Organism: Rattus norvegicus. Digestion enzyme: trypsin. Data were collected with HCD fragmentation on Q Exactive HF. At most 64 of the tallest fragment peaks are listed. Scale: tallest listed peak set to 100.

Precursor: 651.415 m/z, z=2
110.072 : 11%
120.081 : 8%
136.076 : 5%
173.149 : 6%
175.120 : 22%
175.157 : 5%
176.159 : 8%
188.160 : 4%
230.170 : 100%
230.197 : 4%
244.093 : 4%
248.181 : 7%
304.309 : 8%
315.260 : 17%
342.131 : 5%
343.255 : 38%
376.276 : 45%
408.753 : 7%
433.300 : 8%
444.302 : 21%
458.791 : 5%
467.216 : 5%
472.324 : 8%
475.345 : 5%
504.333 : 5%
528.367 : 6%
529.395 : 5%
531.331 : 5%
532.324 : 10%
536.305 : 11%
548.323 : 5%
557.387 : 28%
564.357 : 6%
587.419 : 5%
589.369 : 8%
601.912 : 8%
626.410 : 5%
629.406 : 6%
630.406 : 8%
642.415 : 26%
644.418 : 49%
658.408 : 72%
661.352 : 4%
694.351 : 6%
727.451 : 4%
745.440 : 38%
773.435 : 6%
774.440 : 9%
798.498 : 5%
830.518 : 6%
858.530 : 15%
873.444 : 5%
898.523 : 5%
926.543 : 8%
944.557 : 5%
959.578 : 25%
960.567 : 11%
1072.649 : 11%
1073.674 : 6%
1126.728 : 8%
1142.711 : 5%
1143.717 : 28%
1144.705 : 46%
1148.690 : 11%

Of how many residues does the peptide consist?
8 residues in total.

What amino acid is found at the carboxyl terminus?
Lysine (K)

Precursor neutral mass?
The calculation (m/z − 1.00728) × 2 returns 1300.815 Da.

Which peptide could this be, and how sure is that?
1) (+229.16)-LTLSPGQK(+229.16) (99%)

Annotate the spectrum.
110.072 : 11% [unassigned]
120.081 : 8% [unassigned]
136.076 : 5% [unassigned]
173.149 : 6% [unassigned]
175.120 : 22% [unassigned]
175.157 : 5% [unassigned]
176.159 : 8% [unassigned]
188.160 : 4% [unassigned]
230.170 : 100% [intact tag]
230.197 : 4% [unassigned]
244.093 : 4% [unassigned]
248.181 : 7% [unassigned]
304.309 : 8% [unassigned]
315.260 : 17% [a1]
342.131 : 5% [unassigned]
343.255 : 38% [b1]
376.276 : 45% [y1]
408.753 : 7% [unassigned]
433.300 : 8% [unassigned]
444.302 : 21% [b2]
458.791 : 5% [unassigned]
467.216 : 5% [unassigned]
472.324 : 8% [unassigned]
475.345 : 5% [unassigned]
504.333 : 5% [y2]
528.367 : 6% [unassigned]
529.395 : 5% [a3]
531.331 : 5% [unassigned]
532.324 : 10% [unassigned]
536.305 : 11% [unassigned]
548.323 : 5% [unassigned]
557.387 : 28% [b3]
564.357 : 6% [unassigned]
587.419 : 5% [unassigned]
589.369 : 8% [unassigned]
601.912 : 8% [unassigned]
626.410 : 5% [b4-H2O]
629.406 : 6% [unassigned]
630.406 : 8% [unassigned]
642.415 : 26% [parent-H2O²⁺]
644.418 : 49% [b4]
658.408 : 72% [y4]
661.352 : 4% [unassigned]
694.351 : 6% [unassigned]
727.451 : 4% [unassigned]
745.440 : 38% [y5]
773.435 : 6% [unassigned]
774.440 : 9% [unassigned]
798.498 : 5% [b6]
830.518 : 6% [unassigned]
858.530 : 15% [y6]
873.444 : 5% [unassigned]
898.523 : 5% [unassigned]
926.543 : 8% [b7]
944.557 : 5% [unassigned]
959.578 : 25% [y7]
960.567 : 11% [unassigned]
1072.649 : 11% [unassigned]
1073.674 : 6% [unassigned]
1126.728 : 8% [unassigned]
1142.711 : 5% [unassigned]
1143.717 : 28% [unassigned]
1144.705 : 46% [unassigned]
1148.690 : 11% [unassigned]

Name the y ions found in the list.
y1, y2, y4, y5, y6 and y7.

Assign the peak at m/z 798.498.
The signal at m/z 798.498 corresponds to b6, namely the first 6 residues (LTLSPG), charge 1+.